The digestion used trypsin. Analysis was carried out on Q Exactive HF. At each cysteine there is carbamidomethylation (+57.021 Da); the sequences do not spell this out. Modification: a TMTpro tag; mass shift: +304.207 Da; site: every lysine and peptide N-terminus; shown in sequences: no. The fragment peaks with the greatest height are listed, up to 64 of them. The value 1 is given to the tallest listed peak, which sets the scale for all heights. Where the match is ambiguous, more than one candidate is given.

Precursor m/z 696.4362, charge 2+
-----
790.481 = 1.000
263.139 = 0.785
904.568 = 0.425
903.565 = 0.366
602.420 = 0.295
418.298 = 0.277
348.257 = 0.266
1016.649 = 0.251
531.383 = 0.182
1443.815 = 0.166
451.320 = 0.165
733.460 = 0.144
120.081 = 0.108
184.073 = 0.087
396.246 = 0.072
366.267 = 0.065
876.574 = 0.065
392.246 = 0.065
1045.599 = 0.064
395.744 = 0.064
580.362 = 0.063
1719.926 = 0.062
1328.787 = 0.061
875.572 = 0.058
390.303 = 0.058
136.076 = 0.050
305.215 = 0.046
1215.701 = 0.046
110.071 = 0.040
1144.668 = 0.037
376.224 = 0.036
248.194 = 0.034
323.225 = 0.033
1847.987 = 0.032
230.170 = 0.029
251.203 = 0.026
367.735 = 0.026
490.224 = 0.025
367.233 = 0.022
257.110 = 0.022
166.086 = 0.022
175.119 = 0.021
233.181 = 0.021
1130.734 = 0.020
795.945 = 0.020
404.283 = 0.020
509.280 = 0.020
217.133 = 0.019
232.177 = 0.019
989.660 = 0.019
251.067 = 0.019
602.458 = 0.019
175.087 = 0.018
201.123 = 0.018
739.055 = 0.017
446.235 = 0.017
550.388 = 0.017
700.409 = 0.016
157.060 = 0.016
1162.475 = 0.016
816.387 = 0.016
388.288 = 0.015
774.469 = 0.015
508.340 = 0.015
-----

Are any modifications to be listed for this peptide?
No reportable modification.

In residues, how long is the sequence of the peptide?
It contains 10 residues.

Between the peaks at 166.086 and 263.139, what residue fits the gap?
A gap of 97.053 fits proline (P), residue mass 97.053.

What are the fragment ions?
m/z 166.086: y1
m/z 263.139: y2
m/z 376.224: y3
m/z 418.298: b1
m/z 531.383: b2
m/z 602.420: b3
m/z 733.460: b4
m/z 790.481: b5
m/z 903.565: b6
m/z 1016.649: b7
m/z 390.303: a1
m/z 875.572: a6
m/z 120.081: immonium F
m/z 305.215: cleaved tag

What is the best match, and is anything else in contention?
IIAMGLLLPF, 0.99

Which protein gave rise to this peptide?
Formin 2 (Fmn2, A0A8I6AUE2), residues 549 to 558; it is shared, with other genes numbering 1.

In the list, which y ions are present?
y1, y2 and y3.